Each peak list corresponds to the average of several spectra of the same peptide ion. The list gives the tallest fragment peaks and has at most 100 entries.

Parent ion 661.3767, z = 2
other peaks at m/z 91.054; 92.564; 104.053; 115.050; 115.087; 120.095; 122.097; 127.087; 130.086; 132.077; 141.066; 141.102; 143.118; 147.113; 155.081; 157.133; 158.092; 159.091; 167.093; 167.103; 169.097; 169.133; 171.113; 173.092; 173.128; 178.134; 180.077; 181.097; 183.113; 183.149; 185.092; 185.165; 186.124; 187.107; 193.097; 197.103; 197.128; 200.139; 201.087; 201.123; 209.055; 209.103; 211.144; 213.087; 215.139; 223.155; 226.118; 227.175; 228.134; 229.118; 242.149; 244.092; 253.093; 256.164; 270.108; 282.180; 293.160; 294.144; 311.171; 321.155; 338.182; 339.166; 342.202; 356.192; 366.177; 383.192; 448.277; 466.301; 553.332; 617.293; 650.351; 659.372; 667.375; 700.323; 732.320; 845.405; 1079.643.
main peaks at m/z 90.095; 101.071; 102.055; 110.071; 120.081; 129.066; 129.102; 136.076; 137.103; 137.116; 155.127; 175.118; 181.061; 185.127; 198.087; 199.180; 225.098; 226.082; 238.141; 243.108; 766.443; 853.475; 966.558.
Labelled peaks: 185.127 is y(1) | 853.475 is y(8) | 101.071 is a(1) | 225.098 is b(2)-18 | 243.108 is b(2) | 226.082 is b(2)-17 | 966.558 is y(9) | 766.443 is y(7) | 338.182 is b(3)-18 | 356.192 is b(3) | 667.375 is y(6) | 339.166 is b(3)-17 | 282.180 is PIA internal | 466.301 is y(4) | 553.332 is y(5) | 1079.643 is y(10) | 256.164 is y(2) | 650.351 is y(6)-17
Potential peptides:
  QNLISVNSPIAR[+10.0083] (99%)
Modified residues: a heavy SILAC label on R12 | Calculated monoisotopic mass: 1320.7389 Da | Intensity explained: 23% | Bonds covered: 9 of 11 | Protein: Transcription elongation factor GreA (greA, P0A6W5) | Protein positions: 117-128 | Organism: Escherichia coli | Residues whose order the peaks leave open: Q1-N2, P9-I10

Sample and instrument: Sample origin: Escherichia coli. The data were collected using HCD fragmentation.